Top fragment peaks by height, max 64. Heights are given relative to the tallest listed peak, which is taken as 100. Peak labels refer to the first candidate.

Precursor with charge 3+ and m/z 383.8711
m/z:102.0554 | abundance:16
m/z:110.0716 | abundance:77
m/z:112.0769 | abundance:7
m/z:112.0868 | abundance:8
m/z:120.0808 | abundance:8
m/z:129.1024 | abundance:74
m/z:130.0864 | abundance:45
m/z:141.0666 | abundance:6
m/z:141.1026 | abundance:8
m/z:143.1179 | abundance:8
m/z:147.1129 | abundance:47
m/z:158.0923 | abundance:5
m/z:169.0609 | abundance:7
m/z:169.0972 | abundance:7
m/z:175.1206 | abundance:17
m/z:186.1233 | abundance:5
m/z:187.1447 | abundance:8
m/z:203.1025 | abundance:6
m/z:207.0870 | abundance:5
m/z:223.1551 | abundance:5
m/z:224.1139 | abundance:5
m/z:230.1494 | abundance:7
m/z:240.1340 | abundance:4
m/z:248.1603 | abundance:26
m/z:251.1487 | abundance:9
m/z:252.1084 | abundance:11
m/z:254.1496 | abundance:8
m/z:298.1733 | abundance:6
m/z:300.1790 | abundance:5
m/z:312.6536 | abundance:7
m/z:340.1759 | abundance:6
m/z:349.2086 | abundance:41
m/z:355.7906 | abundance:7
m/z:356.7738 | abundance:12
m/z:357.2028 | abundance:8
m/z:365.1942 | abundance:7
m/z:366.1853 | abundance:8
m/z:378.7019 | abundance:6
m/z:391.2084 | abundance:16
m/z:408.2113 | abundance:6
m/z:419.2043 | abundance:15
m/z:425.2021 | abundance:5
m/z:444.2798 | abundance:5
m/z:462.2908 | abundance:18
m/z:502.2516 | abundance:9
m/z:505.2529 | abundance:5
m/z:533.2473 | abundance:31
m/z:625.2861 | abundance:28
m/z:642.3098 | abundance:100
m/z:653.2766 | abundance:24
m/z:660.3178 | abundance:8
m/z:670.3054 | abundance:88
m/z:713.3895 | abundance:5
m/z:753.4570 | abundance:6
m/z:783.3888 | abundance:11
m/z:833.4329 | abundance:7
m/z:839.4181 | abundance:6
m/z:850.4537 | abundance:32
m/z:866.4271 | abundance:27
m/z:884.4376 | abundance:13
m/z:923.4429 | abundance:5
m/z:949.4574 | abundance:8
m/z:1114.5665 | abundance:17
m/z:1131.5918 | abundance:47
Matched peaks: 147.1129 (y1 +K), 248.1603 (y2 +T), 349.2086 (y3 +T), 462.2908 (y4 +L), 300.1790 (y5(2+) +H), 713.3895 (y6 +N), 357.2028 (y6(2+)), 850.4537 (y7 +H), 502.2516 (b9(2+)), 129.1024 (y1-H2O), 130.0864 (y1-NH3), 230.1494 (y2-H2O), 444.2798 (y4-H2O), 833.4329 (y7-NH3), 169.0609 (b2-H2O), 419.2043 (b4-H2O), 533.2473 (b5-H2O), 670.3054 (b6-H2O), 783.3888 (b7-H2O), 884.4376 (b8-H2O), 102.0554 (a1), 203.1025 (int. TT), 223.1551 (int. LH-CO), 224.1139 (int. HN-CO), 251.1487 (int. LH), 252.1084 (int. HN), 365.1942 (int. LHN), 110.0716 (imm(H))
Suggested sequence: EGLHNHLTTK - 0.99
Elemental formula: C49H80N16O16
Calculated monoisotopic mass: 1148.5938 Da
Intensity explained: 58%
Observed mass: 1148.591 Da
Order not fixed by the main ion series: E1-L3

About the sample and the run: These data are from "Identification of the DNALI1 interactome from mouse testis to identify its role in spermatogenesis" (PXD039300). Source organism: Mus musculus. Conditions of this sample: material: testis; genotype: wild type; treatment: anti-DNALI1 immunoprecipitation; extract: anti-DNALI1 immunoprecipitate; method: Orbitrap Fusion HCD DDA. The proteins underwent trypsin digestion. Where isotope peaks gave a fragment's charge, it was converted to its singly charged m/z.